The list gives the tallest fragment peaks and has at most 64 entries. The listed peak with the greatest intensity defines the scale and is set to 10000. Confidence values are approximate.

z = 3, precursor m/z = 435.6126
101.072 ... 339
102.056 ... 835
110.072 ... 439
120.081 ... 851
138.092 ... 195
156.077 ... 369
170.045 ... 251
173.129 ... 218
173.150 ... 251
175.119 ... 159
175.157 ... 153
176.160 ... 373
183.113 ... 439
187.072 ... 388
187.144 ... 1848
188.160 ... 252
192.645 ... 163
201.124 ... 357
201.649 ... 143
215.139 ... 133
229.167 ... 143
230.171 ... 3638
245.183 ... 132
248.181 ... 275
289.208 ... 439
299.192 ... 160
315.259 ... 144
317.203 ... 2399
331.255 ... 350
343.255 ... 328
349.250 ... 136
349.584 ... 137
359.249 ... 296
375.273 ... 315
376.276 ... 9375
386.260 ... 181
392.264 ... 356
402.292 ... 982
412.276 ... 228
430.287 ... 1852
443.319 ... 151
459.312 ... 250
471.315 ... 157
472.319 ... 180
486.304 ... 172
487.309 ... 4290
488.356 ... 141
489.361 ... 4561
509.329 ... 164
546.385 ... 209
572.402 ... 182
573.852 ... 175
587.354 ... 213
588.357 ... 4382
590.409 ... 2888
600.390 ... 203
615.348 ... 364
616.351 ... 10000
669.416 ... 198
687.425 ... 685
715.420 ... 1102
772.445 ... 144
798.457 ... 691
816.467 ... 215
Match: [+229.1629]-SIGEVTLK[+229.1629] 0.99
PTMs: a TMT 6/10/11-plex tag on the N-terminus and a TMT 6/10/11-plex tag on K8 | Chemical formula: C53[13C]8H107N11[15N]2O17 | Monoisotopic mass: 1303.8117 Da | Error: +3.3 ppm | Explained intensity: 86% | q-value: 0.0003 | Source protein: CAP-Gly domain-containing linker protein 1 (Clip1, Q922J3) | Position in protein: 931-938 | Precursor neutral mass: 1303.816 Da
Labelled peaks:
m/z 616.35: b4
m/z 376.28: y1
m/z 489.36: y2
m/z 588.36: a4
m/z 487.31: b3
m/z 230.17: whole tag
m/z 590.41: y3
m/z 317.20: b1
m/z 430.29: b2
m/z 187.14: TL-CO internal
m/z 715.42: b5
m/z 402.29: a2
m/z 102.06: Imm-E
m/z 798.46: b6-H2O
m/z 687.43: a5
m/z 183.11: VT-H2O internal
m/z 289.21: a1
m/z 187.07: GE internal
m/z 201.12: VT internal
m/z 359.25: y1-NH3
m/z 459.31: a3
m/z 412.28: b2-H2O
m/z 173.13: VT-CO internal
m/z 816.47: b6
m/z 572.40: y3-H2O
m/z 486.30: y7-NH3++
m/z 215.14: TL internal
m/z 245.18: y2++

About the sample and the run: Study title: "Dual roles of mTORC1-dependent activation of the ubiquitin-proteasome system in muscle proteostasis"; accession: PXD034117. Source organism: Mus musculus. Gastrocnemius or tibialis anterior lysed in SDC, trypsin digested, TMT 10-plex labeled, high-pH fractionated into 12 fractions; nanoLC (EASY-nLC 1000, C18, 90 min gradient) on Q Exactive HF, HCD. Digestion of the proteins employed trypsin. MS used: Q Exactive HF.